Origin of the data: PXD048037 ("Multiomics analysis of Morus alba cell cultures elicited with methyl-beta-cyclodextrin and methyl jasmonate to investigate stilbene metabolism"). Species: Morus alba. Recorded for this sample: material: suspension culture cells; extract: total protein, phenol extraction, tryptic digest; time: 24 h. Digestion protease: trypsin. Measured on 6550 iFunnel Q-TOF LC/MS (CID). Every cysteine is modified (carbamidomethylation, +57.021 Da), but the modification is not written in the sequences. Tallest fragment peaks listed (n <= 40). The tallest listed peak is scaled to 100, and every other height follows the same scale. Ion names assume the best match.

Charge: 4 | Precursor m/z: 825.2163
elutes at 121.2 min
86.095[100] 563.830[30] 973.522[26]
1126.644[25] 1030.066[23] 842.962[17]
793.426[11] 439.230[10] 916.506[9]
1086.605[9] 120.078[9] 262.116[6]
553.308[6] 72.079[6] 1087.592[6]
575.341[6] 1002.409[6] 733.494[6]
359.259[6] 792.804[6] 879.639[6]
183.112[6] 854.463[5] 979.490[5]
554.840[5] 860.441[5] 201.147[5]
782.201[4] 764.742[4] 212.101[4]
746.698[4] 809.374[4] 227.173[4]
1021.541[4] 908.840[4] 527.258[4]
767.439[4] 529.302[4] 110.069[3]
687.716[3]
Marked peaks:
359.259 → y3
1126.644 → y10
563.830 → y10²⁺
575.341 → b5
793.426 → b13²⁺
842.962 → b14²⁺
916.506 → b15²⁺
973.522 → b16²⁺
1030.066 → b17²⁺
1086.605 → b18²⁺
1021.541 → b17-NH3²⁺
439.230 → internal-PNLN
72.079 → Imm-V
86.095 → Imm-L/I
110.069 → Imm-H
120.078 → Imm-F
Candidate sequences: {"LPLNHEILYHLQNVFNLLPNLNISELVK": 0.90}
Chemical formula: C154H245N39O41 | Calculated mass: 3296.8285 Da | Error: +2.3 ppm | Intensity explained: 72% | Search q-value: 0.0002 | Source protein: Putative 26S proteasome non-ATPase regulatory subunit 7 (L484_026375, W9R630) | Measured neutral mass: 3296.836 Da | Order not shown by the fragments: L1-H5, E6-N13, P19-E25, L26-K28